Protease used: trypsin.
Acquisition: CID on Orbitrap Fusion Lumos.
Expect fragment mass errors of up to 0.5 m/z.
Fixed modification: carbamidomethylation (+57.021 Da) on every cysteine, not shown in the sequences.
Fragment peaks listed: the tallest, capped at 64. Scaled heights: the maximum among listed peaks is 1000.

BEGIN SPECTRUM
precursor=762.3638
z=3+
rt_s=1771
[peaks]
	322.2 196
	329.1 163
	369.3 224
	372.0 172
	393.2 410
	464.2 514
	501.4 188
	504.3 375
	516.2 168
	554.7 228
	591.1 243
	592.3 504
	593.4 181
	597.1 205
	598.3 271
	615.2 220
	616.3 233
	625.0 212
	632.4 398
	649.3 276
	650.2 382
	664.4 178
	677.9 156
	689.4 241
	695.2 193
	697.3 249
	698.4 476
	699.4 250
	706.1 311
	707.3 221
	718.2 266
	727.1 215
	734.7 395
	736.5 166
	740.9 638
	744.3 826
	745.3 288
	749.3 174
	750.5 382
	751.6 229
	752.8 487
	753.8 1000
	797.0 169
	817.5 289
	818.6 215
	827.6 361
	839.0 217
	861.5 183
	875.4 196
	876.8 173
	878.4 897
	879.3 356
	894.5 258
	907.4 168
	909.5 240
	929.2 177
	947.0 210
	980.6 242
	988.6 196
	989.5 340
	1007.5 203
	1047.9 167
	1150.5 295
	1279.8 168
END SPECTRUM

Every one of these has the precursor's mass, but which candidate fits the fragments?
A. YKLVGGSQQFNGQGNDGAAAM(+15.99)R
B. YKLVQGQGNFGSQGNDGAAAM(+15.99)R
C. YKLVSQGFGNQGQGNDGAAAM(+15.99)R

Chosen: B (YKLVQGQGNFGSQGNDGAAAM(+15.99)R). How many b and y ions match? 11 for A, 19 for B and 11 for C.

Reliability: 99%
Peak assignments: y2 at 322.2 | y3 at 393.2 | y4 at 464.2 | b4 at 504.3 | y6 at 592.3 | y6 M+1 at 593.4 | b11++ at 597.1 | b5 at 632.4 | y13++ at 649.3 | b6 at 689.4 | y14-H2O++ at 697.3 | y14++ at 706.1 | y7 at 707.3 | y15++ at 734.7 | b7 at 817.5 | y17++ at 827.6 | y9 at 878.4 | y9 M+1 at 879.3 | b19++ at 947.0 | b9 or y20-H2O++ at 988.6 | y12 at 1150.5 | b12 at 1279.8